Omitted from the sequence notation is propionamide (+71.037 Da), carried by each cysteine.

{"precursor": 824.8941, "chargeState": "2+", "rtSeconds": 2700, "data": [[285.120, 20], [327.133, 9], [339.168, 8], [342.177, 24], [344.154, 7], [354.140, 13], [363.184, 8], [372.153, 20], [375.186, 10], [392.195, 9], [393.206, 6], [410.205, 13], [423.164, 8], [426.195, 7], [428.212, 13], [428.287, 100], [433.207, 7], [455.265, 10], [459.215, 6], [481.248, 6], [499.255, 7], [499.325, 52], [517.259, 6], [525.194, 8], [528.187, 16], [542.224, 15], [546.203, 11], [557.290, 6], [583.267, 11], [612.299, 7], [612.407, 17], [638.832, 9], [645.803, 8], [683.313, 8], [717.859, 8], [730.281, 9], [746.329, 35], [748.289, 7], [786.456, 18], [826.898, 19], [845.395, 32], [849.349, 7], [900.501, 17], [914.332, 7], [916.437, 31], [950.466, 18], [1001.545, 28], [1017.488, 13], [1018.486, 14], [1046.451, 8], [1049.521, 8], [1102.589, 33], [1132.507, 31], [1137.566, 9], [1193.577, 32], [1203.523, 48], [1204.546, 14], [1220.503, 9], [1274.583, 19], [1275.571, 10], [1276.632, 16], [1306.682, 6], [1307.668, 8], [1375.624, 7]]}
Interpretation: SSVTAADTAVYYCAR
Posterior probability: 99%
Other contenders: -
PTMs: only the fixed ones
Chemical formula: C70H109N19O25S
Calculated monoisotopic mass: 1647.7563 Da
Share of listed intensity explained: 27%
Bonds covered: 9 of 14
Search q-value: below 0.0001
Observed mass: 1647.774 Da
Peak labels: {"583.27": "y4", "746.33": "y5", "845.40": "y6", "916.44": "y7", "1017.49": "y8", "1132.51": "y9", "1203.52": "y10", "1274.58": "y11", "1375.62": "y12", "375.19": "b4", "517.26": "b6", "428.21": "b5-H2O", "499.26": "b6-H2O", "1018.49": "y8 13C"}

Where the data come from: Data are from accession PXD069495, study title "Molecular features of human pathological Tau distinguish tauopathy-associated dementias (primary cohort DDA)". The sample is from Homo sapiens. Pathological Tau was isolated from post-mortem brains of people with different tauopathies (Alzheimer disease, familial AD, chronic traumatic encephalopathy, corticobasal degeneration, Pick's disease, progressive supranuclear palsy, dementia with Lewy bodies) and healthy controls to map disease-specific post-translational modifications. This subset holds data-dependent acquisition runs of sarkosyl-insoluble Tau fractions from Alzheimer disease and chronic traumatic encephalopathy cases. Protein digestion was performed with trypsin. Acquired on timsTOF Pro.